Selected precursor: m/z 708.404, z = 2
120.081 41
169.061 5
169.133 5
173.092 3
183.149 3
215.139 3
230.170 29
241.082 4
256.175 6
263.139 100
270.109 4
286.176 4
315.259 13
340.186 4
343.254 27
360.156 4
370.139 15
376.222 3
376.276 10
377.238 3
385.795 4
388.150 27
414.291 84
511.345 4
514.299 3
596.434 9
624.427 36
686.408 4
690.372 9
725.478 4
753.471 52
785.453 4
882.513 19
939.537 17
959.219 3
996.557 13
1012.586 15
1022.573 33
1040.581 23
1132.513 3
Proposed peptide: (+229.16)-IAPLEEGTLPF
ID confidence: confident
Modified residues: a TMT 6/10/11-plex tag on the N-terminus
Formula: C64[13C]4H107N12[15N]O19
Bond coverage: 9 of 10
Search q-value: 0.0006
Taxon: Homo sapiens
Observed mass: 1414.793 Da
Peptide ends: one end was not made by the enzyme
Order not fixed by the main ion series: P10-F11
Annotated peaks:
120.08 immonium F
215.14 TL internal
230.17 whole tag
263.14 y2
315.26 a1
340.19 PLE internal
343.25 b1
376.22 y3
414.29 b2
511.35 b3
596.43 a4
624.43 b4
725.48 a5
753.47 b5
882.51 b6
939.54 b7
1012.59 a8
1022.57 b8-18
1040.58 b8

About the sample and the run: Species: Homo sapiens. Sample conditions: material: lung tissue; clinical group: never-smoker lung adenocarcinoma without EGFR or ALK alteration; extract: tryptic peptides, high-pH reversed-phase fraction, global proteome; fraction: 12. Cleavage enzyme: trypsin. The mass spectrometer used was Q Exactive, with HCD as the fragmentation method.